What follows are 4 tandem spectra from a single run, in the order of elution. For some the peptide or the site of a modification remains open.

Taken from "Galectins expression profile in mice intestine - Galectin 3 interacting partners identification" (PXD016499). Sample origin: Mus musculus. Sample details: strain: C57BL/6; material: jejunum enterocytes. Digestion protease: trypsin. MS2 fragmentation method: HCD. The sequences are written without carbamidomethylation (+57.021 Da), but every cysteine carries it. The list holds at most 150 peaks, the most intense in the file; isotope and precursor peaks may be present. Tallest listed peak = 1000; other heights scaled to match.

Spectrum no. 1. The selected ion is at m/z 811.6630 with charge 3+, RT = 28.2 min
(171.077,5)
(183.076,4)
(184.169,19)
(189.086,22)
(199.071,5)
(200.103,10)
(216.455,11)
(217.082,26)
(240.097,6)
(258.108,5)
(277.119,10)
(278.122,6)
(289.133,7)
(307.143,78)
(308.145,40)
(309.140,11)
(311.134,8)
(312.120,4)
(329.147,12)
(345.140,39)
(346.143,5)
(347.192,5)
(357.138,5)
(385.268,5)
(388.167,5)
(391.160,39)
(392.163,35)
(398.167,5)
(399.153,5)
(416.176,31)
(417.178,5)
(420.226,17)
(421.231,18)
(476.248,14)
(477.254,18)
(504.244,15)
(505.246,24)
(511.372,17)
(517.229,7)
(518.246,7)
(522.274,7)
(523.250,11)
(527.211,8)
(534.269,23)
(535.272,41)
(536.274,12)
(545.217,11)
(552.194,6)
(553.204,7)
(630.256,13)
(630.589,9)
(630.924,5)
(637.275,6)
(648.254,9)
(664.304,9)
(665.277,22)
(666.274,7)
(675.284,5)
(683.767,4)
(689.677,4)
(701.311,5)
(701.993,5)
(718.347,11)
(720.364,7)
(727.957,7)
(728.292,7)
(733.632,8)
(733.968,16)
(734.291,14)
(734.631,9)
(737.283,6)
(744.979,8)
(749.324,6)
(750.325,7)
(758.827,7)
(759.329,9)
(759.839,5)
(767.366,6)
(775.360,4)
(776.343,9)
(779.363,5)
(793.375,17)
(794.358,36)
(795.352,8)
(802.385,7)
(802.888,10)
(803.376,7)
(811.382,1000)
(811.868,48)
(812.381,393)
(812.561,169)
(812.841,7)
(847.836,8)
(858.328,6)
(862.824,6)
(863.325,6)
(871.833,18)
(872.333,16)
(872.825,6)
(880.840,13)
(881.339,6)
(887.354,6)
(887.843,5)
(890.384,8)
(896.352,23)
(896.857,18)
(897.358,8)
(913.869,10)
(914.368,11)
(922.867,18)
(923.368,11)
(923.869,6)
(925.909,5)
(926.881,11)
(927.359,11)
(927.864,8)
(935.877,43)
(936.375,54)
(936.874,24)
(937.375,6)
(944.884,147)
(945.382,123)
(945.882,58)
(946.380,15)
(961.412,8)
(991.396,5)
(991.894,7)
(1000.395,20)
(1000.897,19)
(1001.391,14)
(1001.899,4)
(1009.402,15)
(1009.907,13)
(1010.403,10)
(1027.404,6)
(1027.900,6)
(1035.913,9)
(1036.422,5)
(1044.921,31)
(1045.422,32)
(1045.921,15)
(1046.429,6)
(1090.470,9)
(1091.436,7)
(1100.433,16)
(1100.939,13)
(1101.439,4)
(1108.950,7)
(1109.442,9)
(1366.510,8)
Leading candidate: SEQAEPPAAADTHEAGDQNEAEK + a calcium ion in place of two protons (+37.947 Da) (site open) (prob. 90%)
Peak labels: y3 347.192, y8 890.384, y9 961.412, y12 1366.510, y12²⁺ 683.767, y16²⁺ 847.836, y17²⁺ 896.352, y18²⁺ 944.884, y19²⁺ 1009.402, y20²⁺ 1044.921, y21²⁺ 1108.950, b2 217.082, b3 345.140, b4 416.176, b5 545.217, b17²⁺ 858.328, y6-NH3 701.311, y17-H2O²⁺ 887.354, y17-NH3²⁺ 887.843, y18-H2O²⁺ 935.877, y19-H2O²⁺ 1000.395, y20-H2O²⁺ 1035.913, y21-NH3²⁺ 1100.433, b2-H2O 199.071, b4-H2O 398.167, b4-NH3 399.153, b5-H2O 527.211, a2 189.086, int. AAD 258.108, int. EQA-H2O 311.134, int. EQA 329.147, int. PPAAAD 523.250, b3 isotope 346.143, b4 isotope 417.178, y17²⁺ isotope 896.857, y17²⁺ 2nd isotope 897.358, y18-H2O²⁺ isotope 936.375, y18-H2O²⁺ 2nd isotope 936.874, y18-H2O²⁺ 3rd isotope 937.375, y18²⁺ isotope 945.382, y18²⁺ 2nd isotope 945.882, y18²⁺ 3rd isotope 946.380, y19-H2O²⁺ isotope 1000.897, y19-H2O²⁺ 2nd isotope 1001.391, y19-H2O²⁺ 3rd isotope 1001.899, y19²⁺ isotope 1009.907, y19²⁺ 2nd isotope 1010.403, y20-H2O²⁺ isotope 1036.422, y20²⁺ isotope 1045.422, y20²⁺ 2nd isotope 1045.921, y20²⁺ 3rd isotope 1046.429, y21-NH3²⁺ isotope 1100.939, y21-NH3²⁺ 2nd isotope 1101.439

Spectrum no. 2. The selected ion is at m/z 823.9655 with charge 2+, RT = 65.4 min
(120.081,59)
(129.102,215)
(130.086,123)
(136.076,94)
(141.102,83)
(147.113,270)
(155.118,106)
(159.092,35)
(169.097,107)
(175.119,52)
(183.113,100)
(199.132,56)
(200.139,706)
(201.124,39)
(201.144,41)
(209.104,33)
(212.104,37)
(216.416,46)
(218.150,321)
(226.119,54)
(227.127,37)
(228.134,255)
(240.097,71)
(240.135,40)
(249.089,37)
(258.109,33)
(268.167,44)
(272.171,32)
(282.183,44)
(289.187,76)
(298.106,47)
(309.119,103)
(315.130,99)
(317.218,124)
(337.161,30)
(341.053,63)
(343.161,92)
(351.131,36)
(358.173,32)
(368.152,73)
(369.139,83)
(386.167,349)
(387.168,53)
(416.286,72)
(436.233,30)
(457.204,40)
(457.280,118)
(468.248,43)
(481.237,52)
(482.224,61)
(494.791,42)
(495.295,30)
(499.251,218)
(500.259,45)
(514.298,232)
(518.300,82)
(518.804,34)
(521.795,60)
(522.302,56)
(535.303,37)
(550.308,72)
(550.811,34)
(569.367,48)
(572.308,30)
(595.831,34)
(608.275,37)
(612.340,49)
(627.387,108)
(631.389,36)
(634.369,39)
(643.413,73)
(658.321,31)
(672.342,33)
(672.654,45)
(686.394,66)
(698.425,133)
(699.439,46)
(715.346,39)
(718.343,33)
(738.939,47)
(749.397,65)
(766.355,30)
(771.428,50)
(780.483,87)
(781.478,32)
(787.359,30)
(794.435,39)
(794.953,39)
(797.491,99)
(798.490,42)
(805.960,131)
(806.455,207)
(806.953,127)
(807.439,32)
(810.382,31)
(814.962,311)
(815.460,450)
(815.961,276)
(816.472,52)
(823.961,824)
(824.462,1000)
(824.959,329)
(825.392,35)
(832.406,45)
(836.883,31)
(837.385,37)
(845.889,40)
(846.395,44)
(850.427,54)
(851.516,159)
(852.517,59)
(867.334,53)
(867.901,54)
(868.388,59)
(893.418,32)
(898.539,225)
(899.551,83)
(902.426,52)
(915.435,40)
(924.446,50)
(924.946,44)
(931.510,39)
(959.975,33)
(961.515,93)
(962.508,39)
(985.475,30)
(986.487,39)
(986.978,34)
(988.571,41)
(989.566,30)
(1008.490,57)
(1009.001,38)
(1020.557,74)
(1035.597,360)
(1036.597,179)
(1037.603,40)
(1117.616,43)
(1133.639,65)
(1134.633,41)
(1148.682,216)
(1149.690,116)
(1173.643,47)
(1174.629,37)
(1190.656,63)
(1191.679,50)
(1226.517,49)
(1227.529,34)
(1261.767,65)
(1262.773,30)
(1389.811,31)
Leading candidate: [+42.0106]-QSGAIIHTVALGPAAAK (prob. 85%)
Peak labels: y1 147.113, y2 218.150, y3 289.187, y5 457.280, y6 514.298, y7 627.387, y8 698.425, y9 797.491, y10 898.539, y11 1035.597, y11²⁺ 518.300, y12 1148.682, y13 1261.767, y13²⁺ 631.389, y15 1389.811, y16²⁺ 738.939, b2 258.109, b3 315.130, b4 386.167, b5 499.251, b6 612.340, b7 749.397, b8 850.427, b10 1020.557, b11 1133.639, b12 1190.656, b12²⁺ 595.831, y1-H2O 129.102, y1-NH3 130.086, y2-H2O 200.139, y2-NH3 201.124, b2-H2O 240.097, b3-NH3 298.106, b4-H2O 368.152, b4-NH3 369.139, b5-H2O 481.237, b5-NH3 482.224, b9-H2O 931.510, b12-NH3 1173.643, a4 358.173, p-H2O²⁺ 814.962, p-NH3²⁺ 815.460, int. PA-CO 141.102, int. PA 169.097, int. GPA 226.119, int. PAA 240.135, int. LGP 268.167, y2-H2O isotope 201.144, b4 isotope 387.168, b5 isotope 500.259, y11²⁺ isotope 518.804, y9 isotope 798.490, p-NH3²⁺ isotope 815.961, y11 isotope 1036.597, y11 2nd isotope 1037.603, b11 isotope 1134.633, y12 isotope 1149.690, y13 isotope 1262.773

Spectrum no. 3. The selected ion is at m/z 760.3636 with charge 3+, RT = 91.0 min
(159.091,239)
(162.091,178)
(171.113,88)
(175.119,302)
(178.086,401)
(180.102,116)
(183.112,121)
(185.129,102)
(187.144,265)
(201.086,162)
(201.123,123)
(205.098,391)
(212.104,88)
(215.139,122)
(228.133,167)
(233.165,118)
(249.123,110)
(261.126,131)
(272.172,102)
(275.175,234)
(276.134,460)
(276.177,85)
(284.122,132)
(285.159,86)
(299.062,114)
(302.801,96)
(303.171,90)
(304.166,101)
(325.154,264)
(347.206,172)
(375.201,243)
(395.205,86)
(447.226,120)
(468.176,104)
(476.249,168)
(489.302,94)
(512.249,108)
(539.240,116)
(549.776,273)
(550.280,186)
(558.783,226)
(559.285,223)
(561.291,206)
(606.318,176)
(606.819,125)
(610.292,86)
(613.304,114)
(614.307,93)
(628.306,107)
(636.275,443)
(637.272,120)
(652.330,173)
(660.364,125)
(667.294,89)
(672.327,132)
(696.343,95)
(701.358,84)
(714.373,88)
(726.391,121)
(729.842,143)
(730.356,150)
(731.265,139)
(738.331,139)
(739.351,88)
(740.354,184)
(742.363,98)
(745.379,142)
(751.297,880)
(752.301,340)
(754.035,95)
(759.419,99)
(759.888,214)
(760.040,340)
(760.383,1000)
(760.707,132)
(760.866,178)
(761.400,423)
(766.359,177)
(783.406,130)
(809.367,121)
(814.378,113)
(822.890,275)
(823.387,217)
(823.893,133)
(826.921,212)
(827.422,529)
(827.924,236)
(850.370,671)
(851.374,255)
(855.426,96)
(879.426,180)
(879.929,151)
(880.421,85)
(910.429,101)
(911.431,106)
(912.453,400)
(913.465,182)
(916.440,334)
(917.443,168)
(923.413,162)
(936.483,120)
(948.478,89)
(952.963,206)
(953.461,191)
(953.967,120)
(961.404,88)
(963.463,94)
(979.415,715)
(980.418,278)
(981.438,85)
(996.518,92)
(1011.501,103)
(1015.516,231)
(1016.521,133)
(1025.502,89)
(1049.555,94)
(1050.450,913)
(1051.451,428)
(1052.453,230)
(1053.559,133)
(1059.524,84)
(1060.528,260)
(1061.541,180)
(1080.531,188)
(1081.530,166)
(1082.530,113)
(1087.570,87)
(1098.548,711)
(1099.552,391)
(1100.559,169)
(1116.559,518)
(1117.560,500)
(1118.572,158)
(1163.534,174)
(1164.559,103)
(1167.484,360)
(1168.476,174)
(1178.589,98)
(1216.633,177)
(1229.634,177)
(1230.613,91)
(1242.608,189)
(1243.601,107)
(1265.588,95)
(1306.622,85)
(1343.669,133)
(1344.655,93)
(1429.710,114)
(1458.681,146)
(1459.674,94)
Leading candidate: [+42.0106]-KEFPGLSDVTIAEVDCTAER (prob. 40%)
Peak labels: y1 175.119, y2 304.166, y3 375.201, y4 476.249, y5 636.275, y6 751.297, y7 850.370, y8 979.415, y9 1050.450, y10 1163.534, b1 171.113, b3 447.226, b6 714.373, b8 916.440, b9 1015.516, b10 1116.559, b10²⁺ 558.783, b11 1229.634, b13 1429.710, b17²⁺ 952.963, y8-H2O 961.404, b7-H2O 783.406, b10-H2O 1098.548, b10-H2O²⁺ 549.776, b11-H2O²⁺ 606.318, b10-H2O²⁺ isotope 550.280, b10²⁺ isotope 559.285, b11-H2O²⁺ isotope 606.819, y6 isotope 752.301, y7 isotope 851.374, b8 isotope 917.443, b17²⁺ isotope 953.461, b17²⁺ 2nd isotope 953.967, y8 isotope 980.418, b9 isotope 1016.521, y9 isotope 1051.451, y9 2nd isotope 1052.453, b10-H2O isotope 1099.552, b10-H2O 2nd isotope 1100.559, b10 isotope 1117.560, b10 2nd isotope 1118.572

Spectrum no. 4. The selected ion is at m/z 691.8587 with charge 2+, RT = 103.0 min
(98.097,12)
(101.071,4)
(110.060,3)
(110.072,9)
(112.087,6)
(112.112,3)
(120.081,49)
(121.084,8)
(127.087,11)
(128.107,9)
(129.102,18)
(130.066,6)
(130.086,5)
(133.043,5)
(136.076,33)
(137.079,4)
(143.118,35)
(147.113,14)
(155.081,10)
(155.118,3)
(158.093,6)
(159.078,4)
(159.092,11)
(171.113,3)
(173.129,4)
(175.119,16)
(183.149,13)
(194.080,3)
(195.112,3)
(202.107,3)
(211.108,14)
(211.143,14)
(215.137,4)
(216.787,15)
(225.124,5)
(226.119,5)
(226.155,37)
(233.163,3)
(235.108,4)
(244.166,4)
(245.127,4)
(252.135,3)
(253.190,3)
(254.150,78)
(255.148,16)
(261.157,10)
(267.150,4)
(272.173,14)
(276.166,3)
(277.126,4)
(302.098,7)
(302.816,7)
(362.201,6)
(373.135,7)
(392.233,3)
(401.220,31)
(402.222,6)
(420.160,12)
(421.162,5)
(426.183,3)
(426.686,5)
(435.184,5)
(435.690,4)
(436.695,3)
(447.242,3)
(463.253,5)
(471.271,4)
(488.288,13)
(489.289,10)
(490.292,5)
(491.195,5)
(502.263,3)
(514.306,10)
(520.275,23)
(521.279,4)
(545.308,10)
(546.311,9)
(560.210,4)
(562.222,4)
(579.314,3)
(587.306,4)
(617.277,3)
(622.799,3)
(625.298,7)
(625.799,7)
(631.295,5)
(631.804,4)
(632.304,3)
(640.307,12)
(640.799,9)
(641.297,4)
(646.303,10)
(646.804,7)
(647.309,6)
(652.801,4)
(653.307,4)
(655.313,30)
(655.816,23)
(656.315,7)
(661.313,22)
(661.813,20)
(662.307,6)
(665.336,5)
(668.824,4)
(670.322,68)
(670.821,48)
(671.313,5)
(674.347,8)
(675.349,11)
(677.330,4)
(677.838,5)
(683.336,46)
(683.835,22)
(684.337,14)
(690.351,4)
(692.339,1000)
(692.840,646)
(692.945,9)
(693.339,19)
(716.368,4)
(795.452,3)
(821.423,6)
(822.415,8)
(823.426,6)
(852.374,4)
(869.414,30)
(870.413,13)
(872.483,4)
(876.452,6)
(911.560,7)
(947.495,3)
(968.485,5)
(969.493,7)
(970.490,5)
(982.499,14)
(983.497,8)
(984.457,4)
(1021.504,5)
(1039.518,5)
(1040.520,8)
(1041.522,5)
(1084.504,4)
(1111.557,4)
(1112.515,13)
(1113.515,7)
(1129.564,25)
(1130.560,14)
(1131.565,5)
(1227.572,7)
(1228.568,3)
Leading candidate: [+26.0157]-VQFLWYGTTNK (prob. 90%)
Peak labels: y1 147.113, y2 261.157, y3 362.201, y4 463.253, y5 520.275, y6 683.336, y7 869.414, y8 982.499, y9 1129.564, b2 254.150, b3 401.220, b4 514.306, b8 1021.504, y1-H2O 129.102, y1-NH3 130.086, y5-H2O 502.263, y6-H2O 665.336, y7-NH3 852.374, y9-H2O 1111.557, a1 98.097, a2 226.155, int. GT 159.078, int. FLW 447.242, imm. Q 101.071, imm. F 120.081, imm. Y 136.076, imm. W 159.092, imm. F isotope 121.084, imm. Y isotope 137.079, b3 isotope 402.222, y5 isotope 521.279, y6 isotope 684.337, y7 isotope 870.413, y8 isotope 983.497, y9 isotope 1130.560, y9 2nd isotope 1131.565